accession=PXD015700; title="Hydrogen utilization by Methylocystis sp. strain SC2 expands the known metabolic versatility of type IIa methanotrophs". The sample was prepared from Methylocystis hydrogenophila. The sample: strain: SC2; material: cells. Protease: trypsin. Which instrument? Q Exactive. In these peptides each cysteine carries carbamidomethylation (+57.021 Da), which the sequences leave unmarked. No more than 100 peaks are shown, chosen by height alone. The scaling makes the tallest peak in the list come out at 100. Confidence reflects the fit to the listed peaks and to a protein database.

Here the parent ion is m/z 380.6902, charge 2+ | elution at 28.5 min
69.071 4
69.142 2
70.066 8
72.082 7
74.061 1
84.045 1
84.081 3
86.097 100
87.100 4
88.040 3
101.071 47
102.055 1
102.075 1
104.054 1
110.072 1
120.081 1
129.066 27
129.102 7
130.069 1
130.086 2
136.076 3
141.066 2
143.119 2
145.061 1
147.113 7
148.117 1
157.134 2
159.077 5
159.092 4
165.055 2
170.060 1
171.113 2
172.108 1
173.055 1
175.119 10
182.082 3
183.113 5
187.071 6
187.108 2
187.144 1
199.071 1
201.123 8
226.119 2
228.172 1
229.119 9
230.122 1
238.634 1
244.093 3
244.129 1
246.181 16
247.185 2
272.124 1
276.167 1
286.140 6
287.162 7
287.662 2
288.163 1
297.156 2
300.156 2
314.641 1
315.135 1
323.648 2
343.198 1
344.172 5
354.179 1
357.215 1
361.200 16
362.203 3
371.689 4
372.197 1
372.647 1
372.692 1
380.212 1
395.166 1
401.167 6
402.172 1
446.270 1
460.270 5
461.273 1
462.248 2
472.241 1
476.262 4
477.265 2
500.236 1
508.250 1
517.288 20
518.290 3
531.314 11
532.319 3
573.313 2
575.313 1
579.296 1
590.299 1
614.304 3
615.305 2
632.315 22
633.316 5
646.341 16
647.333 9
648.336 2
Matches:
#1 GADGVWR (confidence 98%)
Modified residues: none
Assigned peaks: immonium V 72.082; immonium D 88.040; a2 101.071; a2 isotope 102.075; b2 129.066; b2 isotope 130.069; immonium W 159.092; y1 175.119; b3 244.093; internal-DGV 272.124; y2-NH3 344.172; y2 361.200; y2 isotope 362.203; prec-H2O²⁺ 371.689; y3 460.270; y3 isotope 461.273; y4 517.288; y4 isotope 518.290; y5-H2O 614.304; y5-H2O isotope 615.305; y5 632.315; y5 isotope 633.316